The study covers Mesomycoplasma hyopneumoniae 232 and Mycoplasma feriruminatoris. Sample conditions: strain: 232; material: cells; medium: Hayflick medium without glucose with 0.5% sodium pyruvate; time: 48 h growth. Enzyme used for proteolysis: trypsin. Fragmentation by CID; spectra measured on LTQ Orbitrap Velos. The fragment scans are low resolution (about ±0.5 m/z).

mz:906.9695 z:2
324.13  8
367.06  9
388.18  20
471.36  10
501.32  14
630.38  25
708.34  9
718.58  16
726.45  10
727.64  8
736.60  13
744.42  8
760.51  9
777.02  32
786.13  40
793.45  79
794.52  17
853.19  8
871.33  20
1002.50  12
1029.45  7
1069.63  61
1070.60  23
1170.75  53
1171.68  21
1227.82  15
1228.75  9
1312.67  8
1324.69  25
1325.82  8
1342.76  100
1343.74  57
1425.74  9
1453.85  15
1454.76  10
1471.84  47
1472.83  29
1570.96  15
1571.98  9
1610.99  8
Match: EIVEN[Deamidated]GTYLYEILAGK [95%]
Molecular formula: C83H129N17O28 | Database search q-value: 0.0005 | Source protein: Protein p102 (P102, Q601M0) | Location: 787-802 | Protein's organism: Mesomycoplasma hyopneumoniae | Measured neutral mass: 1811.924 Da
Fragment ions: b3-H2O 324.13; y4 388.18; b4 471.36; y5 501.32; y6 630.38; b7-H2O 726.45; y13^2+ 736.60; b7 744.42; y14-H2O^2+ 777.02; y14^2+ 786.13; y7 793.45; y7 13C 794.52; b9-H2O 1002.50; y9 1069.63; y9 13C 1070.60; y10 1170.75; y10 13C 1171.68; y11 1227.82; y11 13C 1228.75; b11 1312.67; y12-H2O 1324.69; y12-H2O 13C 1325.82; y12 1342.76; y12 13C 1343.74; b12 1425.74; y13-H2O 1453.85; y13-H2O 13C 1454.76; y13 1471.84; y13 13C 1472.83; y14 1570.96; y14 13C 1571.98